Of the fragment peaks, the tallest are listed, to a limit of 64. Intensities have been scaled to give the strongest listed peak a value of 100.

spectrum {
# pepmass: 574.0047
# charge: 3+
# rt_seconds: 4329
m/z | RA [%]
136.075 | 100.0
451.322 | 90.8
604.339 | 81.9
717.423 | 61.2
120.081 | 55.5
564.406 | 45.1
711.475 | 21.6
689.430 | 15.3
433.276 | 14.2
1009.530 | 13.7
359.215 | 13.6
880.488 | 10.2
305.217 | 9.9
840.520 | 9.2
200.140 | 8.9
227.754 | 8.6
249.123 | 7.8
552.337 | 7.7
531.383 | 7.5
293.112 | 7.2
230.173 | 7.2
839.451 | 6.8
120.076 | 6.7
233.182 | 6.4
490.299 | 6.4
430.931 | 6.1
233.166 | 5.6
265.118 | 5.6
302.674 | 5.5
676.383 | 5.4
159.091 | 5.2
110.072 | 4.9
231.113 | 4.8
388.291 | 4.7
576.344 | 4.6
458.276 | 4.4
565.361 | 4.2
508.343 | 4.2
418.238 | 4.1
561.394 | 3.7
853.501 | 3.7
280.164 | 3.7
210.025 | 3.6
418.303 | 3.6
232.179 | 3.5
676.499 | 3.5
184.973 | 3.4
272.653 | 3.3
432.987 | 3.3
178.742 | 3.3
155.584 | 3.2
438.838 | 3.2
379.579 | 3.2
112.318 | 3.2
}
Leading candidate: (+304.21)-QGNLYEFLK(+304.21)
Posterior probability: 99%
Elemental formula: C68[13C]14H128N14[15N]4O21; Share of listed intensity explained: 74%; Backbone bonds with an ion: 8 of 8; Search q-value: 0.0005; From protein: 5'-nucleotidase domain-containing protein 3 (NT5DC3, Q86UY8); Residues: 367-375; Protein's organism: Homo sapiens; Neutral mass: 1718.992 Da
Assignments: F immonium (120.081); Y immonium (136.075); YE-CO internal (265.118); YE internal (293.112); cleaved tag (305.217); b1 (433.276); y1 (451.322); b2 (490.299); y2 (564.406); a3 (576.344); b3 (604.339); a4 (689.430); y3 (711.475); b4 (717.423); y4 (840.520); b5 (880.488); b6 (1009.530)

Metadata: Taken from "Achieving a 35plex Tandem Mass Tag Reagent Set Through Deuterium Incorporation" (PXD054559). Sample: Homo sapiens. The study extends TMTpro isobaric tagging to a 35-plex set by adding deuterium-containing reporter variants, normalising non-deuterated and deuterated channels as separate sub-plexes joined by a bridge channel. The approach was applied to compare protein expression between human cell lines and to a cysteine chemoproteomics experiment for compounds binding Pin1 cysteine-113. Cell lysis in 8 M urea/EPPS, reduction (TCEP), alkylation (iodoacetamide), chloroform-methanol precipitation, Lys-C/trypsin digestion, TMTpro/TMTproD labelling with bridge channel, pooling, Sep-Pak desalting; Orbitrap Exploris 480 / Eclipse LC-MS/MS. Proteins were proteolysed with trypsin. Precursor fragmentation: HCD.